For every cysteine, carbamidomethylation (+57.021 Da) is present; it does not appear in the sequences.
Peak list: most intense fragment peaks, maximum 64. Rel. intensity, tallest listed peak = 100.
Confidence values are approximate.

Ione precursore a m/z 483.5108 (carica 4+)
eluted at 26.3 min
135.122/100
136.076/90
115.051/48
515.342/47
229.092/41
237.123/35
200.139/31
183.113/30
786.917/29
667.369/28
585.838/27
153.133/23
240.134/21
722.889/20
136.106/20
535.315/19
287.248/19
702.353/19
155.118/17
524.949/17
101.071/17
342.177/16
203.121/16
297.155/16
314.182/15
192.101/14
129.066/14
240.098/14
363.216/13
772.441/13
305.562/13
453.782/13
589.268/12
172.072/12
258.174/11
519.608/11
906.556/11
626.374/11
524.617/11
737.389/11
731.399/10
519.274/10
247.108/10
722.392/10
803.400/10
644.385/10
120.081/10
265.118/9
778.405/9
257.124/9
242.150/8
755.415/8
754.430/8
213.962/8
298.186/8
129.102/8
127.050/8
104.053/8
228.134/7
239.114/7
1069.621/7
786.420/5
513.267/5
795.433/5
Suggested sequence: GGNIQQYTYK(+6)QEPMK(+6)K(+6), very strong, 99%
Modified residues: a heavy SILAC label on K10, a heavy SILAC label on K15 and a heavy SILAC label on K16; Molecular formula: C66[13C]18H133N23O26S; Error: +1.3 ppm; Bonds covered: 13 of 15; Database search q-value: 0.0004; Stretches of unproven order: P13-M14
Explained peaks: 135.122 = y1-H2O; 136.076 = imm(Y); 115.051 = b2; 515.342 = y4; 229.092 = b3; 237.123 = internal-YT-CO; 200.139 = internal-NI-CO; 786.917 = y12-NH3++; 667.369 = y10++; 585.838 = y9++; 153.133 = y1; 722.889 = y11-NH3++; 136.106 = y1-NH3; 535.315 = y8++; 287.248 = y2; 101.071 = imm(Q); 342.177 = b4; 314.182 = y5-NH3++; 363.216 = internal-PMK(+6); 772.441 = y6; 453.782 = y7++; 172.072 = internal-GN; 258.174 = y4++; 906.556 = y7; 626.374 = y5-H2O; 731.399 = y11++; 247.108 = internal-YT-H2O; 722.392 = y11-H2O++; 644.385 = y5; 265.118 = internal-YT; 257.124 = internal-QQ; 242.150 = internal-IQ; 755.415 = y6-NH3; 754.430 = y6-H2O; 298.186 = internal-YK(+6); 104.053 = imm(M); 228.134 = internal-NI; 1069.621 = y8; 786.420 = y12-H2O++; 795.433 = y12++

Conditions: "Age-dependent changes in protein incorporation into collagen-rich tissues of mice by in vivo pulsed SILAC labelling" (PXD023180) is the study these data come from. Taxon: Mus musculus. Experimental condition: treatment: pulsed SILAC heavy lysine diet. Proteins were proteolysed with trypsin. Method used for fragmentation: HCD.